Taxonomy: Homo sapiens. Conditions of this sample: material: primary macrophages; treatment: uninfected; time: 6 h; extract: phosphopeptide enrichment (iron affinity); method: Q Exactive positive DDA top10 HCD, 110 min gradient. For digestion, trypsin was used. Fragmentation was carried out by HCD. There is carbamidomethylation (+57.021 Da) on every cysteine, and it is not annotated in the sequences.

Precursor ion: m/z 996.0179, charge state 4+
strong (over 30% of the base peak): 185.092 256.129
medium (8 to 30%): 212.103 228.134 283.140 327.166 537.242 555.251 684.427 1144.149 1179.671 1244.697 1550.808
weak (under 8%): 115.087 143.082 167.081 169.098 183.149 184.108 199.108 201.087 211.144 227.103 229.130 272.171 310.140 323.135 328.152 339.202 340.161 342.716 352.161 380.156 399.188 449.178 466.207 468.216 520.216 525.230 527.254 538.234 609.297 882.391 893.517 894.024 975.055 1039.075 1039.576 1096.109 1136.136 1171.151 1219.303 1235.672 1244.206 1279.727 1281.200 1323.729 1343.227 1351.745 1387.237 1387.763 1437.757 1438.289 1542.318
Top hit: (+42.01)-AAAAPNAGGSAPETAGSAEAPLQYSLLLQYLVGDKRQPR, probability 0.90
Monoisotopic mass: 3980.0392 Da
Error: +0.8 ppm
Explained intensity: 82%
Taxon: Homo sapiens
Order taken from the database: A1-A2, P5-A7, G8-A11, P12-E13, G16-S17, P21-L22, S25-D34, K35-Q37, P38-R39
Fragment ions: internal AA-CO at 115.087, internal AA at 143.082, b2-H2O at 167.081, internal AP at 169.098, internal PL-CO at 183.149, internal PN-CO at 184.108, b2 at 185.092, internal PE-CO at 199.108, internal AE at 201.087, internal PL at 211.144, internal PN at 212.103, internal PE at 227.103, a3 at 228.134, b3 at 256.129, y2 at 272.171, internal APN at 283.140, internal PET-H2O at 310.140, b4 at 327.166, internal PET at 328.152, internal PLQ at 339.202, internal PNAG at 340.161, y5++ at 342.716, internal APET at 399.188, b7 at 609.297, y5 at 684.427, y15++ at 893.517, y15++ isotope at 894.024, y16++ at 975.055, y17++ at 1039.075, y17++ isotope at 1039.576, y19++ at 1144.149, y20-NH3++ at 1171.151, y20++ at 1179.671, y21-NH3++ at 1235.672, y21++ at 1244.206, y21++ isotope at 1244.697, y22++ at 1279.727, y24-NH3++ at 1343.227, y24++ at 1351.745, y25++ at 1387.237, y26++ at 1437.757, y28-NH3++ at 1542.318, y28++ at 1550.808